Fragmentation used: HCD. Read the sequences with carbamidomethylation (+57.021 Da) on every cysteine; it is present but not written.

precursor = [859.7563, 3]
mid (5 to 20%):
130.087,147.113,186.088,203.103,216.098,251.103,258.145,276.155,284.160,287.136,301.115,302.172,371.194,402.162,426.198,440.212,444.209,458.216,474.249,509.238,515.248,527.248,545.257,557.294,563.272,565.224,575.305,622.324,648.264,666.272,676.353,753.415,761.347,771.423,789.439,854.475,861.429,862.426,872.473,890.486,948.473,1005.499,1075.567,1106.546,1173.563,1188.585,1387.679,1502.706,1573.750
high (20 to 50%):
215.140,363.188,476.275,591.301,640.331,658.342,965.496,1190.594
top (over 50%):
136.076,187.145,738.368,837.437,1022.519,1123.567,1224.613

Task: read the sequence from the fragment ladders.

The precursor at m/z 859.7563, charge 3+, has a neutral mass of 2576.247 Da.

y ladder (C-terminus first), start = water + proton (19.018):
y1 147.113: +128.095 = K
y2 276.155: +129.042 = E
y3 363.188: +87.033 = S
y4 476.275: +113.087 = L/I
y5 591.301: +115.026 = D
y6 738.368: +147.067 = F
y7 837.437: +99.069 = V
y8 965.496: +128.059 = Q
y9 1022.519: +57.023 = G
y10 1123.567: +101.048 = T
y11 1224.613: +101.046 = T
y12 1387.679: +163.066 = Y
y13 1502.706: +115.027 = D
y14 1573.750: +71.044 = A
MH+ - last y ion: 1003.50 = a gap (residues unknown)

The b ions, taken from the N-terminus, build up from a proton (1.007):
b2 215.140: +214.133 = a gap that could be L/I + T
b3 302.172: +87.032 = S
b(n) 563.272: +261.100 = a gap that could be F + N
b(n) 676.353: +113.081 = L/I
b(n) 789.439: +113.086 = L/I
b(n) 890.486: +101.047 = T
b(n) 1075.567: +185.081 = a gap that could be A + N, or G + Q
b(n) 1190.594: +115.027 = D

Given the precursor mass, the b ion at 890.486 and the y ion at 1573.750 break bonds that are 114.03 apart: N

Partial sequence: [214.133 Da]S[261.100 Da]LLTNADYTTGQVFDLSEK. Leu and Ile weigh the same, so both are written L.

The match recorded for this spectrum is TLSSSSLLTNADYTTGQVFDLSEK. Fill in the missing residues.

214.133: TL, 214.132 by calculation
261.100: SSS, 261.096 by calculation
Whole peptide: calculated 2576.249 Da, measured 2576.247.

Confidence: near certain
Fragment assignments:
y1-NH3: 130.09
Y immonium: 136.08
y1: 147.11
int(NA): 186.09
a2: 187.15
int(TT): 203.10
b2: 215.14
int(TN): 216.10
y2-H2O: 258.15
y2: 276.16
b3-H2O: 284.16
int(TNA): 287.14
int(NAD): 301.12
b3: 302.17
y3: 363.19
b4-H2O: 371.19
int(TNAD): 402.16
y8-H2O++: 474.25
y4: 476.28
b6-H2O: 545.26
b6: 563.27
y5: 591.30
b7-H2O: 658.34
b7: 676.35
y6: 738.37
b8-H2O: 771.42
b8: 789.44
y7: 837.44
b9-H2O: 872.47
b9: 890.49
y8-NH3: 948.47
y8: 965.50
y9-NH3: 1005.50
y9: 1022.52
b11: 1075.57
y10-NH3: 1106.55
y10: 1123.57
b12-NH3: 1173.56
b12: 1190.59
y11: 1224.61
y12: 1387.68
y13: 1502.71
y14: 1573.75